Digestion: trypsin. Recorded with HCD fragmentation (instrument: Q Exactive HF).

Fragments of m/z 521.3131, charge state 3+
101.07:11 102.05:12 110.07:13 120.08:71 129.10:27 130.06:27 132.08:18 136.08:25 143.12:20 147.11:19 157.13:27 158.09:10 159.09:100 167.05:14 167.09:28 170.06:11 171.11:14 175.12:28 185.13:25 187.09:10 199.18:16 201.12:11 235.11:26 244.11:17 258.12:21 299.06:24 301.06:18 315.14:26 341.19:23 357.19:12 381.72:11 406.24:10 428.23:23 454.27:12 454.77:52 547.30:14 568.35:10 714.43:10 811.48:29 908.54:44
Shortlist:
1) LGWAILPPFLLH(cam)K - strong
PTMs: carbamidomethylation on H12; Chemical formula: C79H120N18O15; Monoisotopic mass: 1560.9181 Da; Precursor error: -0.4 ppm; Matched intensity: 66%; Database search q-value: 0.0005; Order not fixed by the main ion series: L1-G2, F9-L10
Identified fragments:
| m/z | ion |
|---|---|
| 147.11 | y1 |
| 341.19 | y2 |
| 454.27 | y3 |
| 714.43 | y5 |
| 811.48 | y6 |
| 406.24 | y6^2 |
| 908.54 | y7 |
| 454.77 | y7^2 |
| 171.11 | b2 |
| 357.19 | b3 |
| 428.23 | b4 |
| 129.10 | y1-H2O |
| 143.12 | a2 |
| 157.13 | AI-CO internal |
| 185.13 | AI internal |
| 244.11 | GW internal |
| 258.12 | WA internal |
| 315.14 | GWA internal |
| 568.35 | PPFLL internal |
| 110.07 | immonium H |
| 120.08 | immonium F |
| 159.09 | immonium W |